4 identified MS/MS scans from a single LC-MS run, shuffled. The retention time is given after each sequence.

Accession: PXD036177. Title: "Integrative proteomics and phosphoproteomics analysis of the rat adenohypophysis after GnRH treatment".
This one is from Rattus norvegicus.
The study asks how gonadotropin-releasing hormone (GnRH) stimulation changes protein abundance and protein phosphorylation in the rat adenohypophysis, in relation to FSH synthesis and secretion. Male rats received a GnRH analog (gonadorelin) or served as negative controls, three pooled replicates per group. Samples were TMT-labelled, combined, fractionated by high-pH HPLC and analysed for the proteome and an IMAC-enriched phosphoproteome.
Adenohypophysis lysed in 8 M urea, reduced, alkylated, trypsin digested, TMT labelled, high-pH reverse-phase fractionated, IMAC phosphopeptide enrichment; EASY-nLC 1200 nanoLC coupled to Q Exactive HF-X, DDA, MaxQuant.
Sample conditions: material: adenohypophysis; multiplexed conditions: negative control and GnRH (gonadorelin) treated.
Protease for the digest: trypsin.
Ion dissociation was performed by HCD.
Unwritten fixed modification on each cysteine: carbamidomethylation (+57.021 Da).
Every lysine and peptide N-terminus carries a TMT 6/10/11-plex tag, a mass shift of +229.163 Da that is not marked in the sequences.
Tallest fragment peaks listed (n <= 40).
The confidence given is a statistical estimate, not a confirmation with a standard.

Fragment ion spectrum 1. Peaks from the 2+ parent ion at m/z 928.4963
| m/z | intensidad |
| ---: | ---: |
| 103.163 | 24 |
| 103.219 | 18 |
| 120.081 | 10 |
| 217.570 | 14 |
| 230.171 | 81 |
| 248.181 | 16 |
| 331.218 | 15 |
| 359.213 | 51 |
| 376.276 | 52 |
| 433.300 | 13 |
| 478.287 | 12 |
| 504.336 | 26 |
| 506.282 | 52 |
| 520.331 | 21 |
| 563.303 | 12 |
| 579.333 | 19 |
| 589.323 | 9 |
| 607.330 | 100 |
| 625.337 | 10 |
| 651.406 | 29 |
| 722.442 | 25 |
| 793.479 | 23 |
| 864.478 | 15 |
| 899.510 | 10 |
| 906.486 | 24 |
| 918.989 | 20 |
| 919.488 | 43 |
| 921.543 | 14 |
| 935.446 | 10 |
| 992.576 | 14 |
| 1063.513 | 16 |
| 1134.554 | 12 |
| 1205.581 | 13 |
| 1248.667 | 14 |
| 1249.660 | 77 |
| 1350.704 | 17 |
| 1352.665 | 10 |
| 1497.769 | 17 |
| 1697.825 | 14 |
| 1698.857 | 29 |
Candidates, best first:
  EFTPCAQAAFQK (prob. 99%)
Assigned peaks: 607.330 b_3; 230.171 cleaved tag; 1249.660 y_9; 376.276 y_1; 506.282 b_2; 359.213 b_1; 919.488 prec-H2O++; 651.406 y_3; 504.336 y_2; 722.442 y_4; 793.479 y_5; 579.333 a_3; 1350.704 y_10; 1497.769 y_11; 1063.513 b_7; 331.218 a_1; 921.543 y_6; 992.576 y_7; 1205.581 b_9; 1134.554 b_8; 478.287 a_2; 935.446 b_6; 1352.665 b_10; 120.081 Imm-F; 625.337 y_9++; 589.323 b_3-H2O
Recorded at 40.5 min

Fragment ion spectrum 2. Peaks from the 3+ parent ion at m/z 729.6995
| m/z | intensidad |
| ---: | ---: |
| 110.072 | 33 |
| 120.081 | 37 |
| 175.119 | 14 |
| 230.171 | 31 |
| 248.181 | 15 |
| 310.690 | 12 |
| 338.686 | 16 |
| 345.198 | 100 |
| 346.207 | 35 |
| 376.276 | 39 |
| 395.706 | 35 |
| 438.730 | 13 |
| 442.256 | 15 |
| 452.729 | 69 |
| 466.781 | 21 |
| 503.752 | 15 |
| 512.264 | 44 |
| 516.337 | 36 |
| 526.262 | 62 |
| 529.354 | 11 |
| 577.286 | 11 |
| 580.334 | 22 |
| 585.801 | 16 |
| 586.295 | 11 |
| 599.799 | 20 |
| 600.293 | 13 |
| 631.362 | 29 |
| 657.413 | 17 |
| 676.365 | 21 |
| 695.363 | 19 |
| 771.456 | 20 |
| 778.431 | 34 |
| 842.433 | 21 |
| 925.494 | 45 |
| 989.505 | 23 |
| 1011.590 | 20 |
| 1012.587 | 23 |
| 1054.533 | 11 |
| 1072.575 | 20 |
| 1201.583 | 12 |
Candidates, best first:
  DPPHNNFFFFDGM[Oxidation]K (prob. 99%)
Assigned peaks: 345.198 b_1; 452.729 b_6++; 526.262 b_7++; 376.276 y_1; 120.081 Imm-F; 516.337 y_3-CH4SO; 395.706 b_5++; 778.431 y_5-CH4SO; 110.072 Imm-H; 230.171 cleaved tag; 631.362 y_4-CH4SO; 989.505 y_6; 580.334 y_3; 842.433 y_5; 676.365 b_4; 599.799 b_8++; 1072.575 y_7-CH4SO; 695.363 y_4; 338.686 b_4++; 442.256 b_2
Recorded at 46.1 min

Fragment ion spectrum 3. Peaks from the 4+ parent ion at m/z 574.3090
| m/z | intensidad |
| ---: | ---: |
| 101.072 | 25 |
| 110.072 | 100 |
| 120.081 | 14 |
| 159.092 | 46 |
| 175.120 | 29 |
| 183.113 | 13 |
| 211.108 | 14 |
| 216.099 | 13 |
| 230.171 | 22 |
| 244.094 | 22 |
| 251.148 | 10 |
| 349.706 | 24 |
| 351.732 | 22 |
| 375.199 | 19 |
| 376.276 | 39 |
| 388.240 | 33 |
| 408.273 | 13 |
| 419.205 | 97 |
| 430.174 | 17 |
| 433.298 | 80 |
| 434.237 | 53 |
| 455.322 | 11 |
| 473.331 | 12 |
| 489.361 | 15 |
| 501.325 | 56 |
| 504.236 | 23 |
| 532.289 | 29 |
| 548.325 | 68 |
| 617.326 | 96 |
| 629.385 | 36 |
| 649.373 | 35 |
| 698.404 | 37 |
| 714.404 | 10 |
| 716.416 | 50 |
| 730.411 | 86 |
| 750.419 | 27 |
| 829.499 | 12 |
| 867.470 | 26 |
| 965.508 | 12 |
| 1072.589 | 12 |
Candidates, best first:
  SALQSINEWASQTTDGK (prob. 99%)
Assigned peaks: 433.298 y_2; 548.325 y_3; 501.325 b_3; 716.416 b_5; 159.092 Imm-W; 376.276 y_1; 698.404 b_5-H2O; 629.385 b_4; 649.373 y_4; 388.240 b_2; 750.419 y_5; 101.072 Imm-Q; 244.094 internal NE; 230.171 cleaved tag; 430.174 internal NEW; 216.099 internal QS; 965.508 y_7; 1072.589 b_8; 473.331 a_3; 829.499 b_6
Recorded at 46.8 min

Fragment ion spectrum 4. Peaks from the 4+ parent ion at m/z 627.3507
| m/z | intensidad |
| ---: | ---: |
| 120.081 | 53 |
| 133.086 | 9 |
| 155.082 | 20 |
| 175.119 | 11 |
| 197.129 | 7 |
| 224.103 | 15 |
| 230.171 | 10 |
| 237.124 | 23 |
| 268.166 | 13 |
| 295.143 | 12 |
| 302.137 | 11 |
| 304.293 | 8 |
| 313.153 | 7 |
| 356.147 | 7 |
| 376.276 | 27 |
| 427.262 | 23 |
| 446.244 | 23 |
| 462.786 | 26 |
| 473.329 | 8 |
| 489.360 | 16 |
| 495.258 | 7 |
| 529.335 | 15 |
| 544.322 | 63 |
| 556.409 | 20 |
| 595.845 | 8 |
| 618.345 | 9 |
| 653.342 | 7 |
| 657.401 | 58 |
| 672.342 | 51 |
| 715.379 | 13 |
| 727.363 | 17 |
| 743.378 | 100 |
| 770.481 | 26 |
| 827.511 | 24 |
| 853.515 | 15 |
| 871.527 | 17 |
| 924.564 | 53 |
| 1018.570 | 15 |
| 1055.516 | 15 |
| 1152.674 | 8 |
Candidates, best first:
  SEPEAPGSALSVDLPGLLGQLAR (prob. 99%)
Assigned peaks: 743.378 b_5; 544.322 y_5; 657.401 y_6; 924.564 y_9; 672.342 b_4; 462.786 y_9++; 827.511 y_8; 446.244 b_2; 155.082 internal PG; 1055.516 b_9; 715.379 a_5; 268.166 internal LPG; 175.119 y_1; 302.137 internal SVD; 230.171 cleaved tag; 1152.674 y_11; 313.153 internal APGS; 356.147 internal EPE
Recorded at 55.2 min